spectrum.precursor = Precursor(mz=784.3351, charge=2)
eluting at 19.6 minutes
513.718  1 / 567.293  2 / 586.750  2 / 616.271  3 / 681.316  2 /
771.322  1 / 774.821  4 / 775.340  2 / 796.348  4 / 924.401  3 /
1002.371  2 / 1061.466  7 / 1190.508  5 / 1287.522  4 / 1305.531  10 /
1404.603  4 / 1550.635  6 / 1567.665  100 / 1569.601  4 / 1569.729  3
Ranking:
1) YVDEHQDDYVER (99%)
Mods: none
Explained intensity: 86%
Cleavages seen: 8 of 11
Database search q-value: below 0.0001
Order not fixed by the main ion series: Y9-R12
Interpreted peaks:
1567.665 precursor
1305.531 y10
1061.466 y8
1190.508 y9
796.348 y6
1287.522 y10-H2O
1404.603 y11
924.401 y7
586.750 y9-H2O(2+)
775.340 precursor-H2O(2+)
681.316 y5
1002.371 b8

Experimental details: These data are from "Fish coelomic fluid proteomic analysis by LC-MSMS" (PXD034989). Peptides were produced with trypsin as the protease. Acquisition instrument: timsTOF Pro.